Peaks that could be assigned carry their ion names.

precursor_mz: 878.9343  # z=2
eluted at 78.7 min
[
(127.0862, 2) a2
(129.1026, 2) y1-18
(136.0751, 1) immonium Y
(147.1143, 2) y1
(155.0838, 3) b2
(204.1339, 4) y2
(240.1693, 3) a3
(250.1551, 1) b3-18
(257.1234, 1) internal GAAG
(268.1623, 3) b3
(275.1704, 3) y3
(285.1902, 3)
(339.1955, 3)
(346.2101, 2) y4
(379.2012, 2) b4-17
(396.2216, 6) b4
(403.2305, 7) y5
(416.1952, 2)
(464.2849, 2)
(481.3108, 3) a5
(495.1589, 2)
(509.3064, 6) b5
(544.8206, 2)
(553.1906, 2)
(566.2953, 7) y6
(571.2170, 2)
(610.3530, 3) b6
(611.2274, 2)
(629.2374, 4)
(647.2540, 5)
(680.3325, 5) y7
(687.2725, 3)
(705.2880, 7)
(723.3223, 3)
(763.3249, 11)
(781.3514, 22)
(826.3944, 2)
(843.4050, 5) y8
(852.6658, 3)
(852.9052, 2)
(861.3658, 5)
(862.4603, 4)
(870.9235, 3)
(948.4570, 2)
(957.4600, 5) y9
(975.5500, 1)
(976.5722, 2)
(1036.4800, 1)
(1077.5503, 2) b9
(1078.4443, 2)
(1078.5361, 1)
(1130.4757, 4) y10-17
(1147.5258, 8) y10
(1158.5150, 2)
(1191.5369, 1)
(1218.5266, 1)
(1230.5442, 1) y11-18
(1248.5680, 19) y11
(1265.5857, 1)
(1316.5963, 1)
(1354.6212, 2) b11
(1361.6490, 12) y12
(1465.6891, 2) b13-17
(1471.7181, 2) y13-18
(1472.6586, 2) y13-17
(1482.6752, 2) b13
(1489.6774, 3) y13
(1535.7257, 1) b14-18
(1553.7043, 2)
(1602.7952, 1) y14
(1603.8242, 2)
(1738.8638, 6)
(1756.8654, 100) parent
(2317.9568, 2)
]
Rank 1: GPLQLTW[Trp->Kynurenin]NYNYGAAGK (0.90)
Mods: oxidation to kynurenine on W7 | Calculated mass: 1755.8580 Da | Precursor error: -2.3 ppm | Cleavages seen: 14 of 15 | Order not shown by the fragments: G1-P2

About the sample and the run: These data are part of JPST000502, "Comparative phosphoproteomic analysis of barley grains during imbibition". Proteolysis was carried out with trypsin. The instrument used was TripleTOF 5600.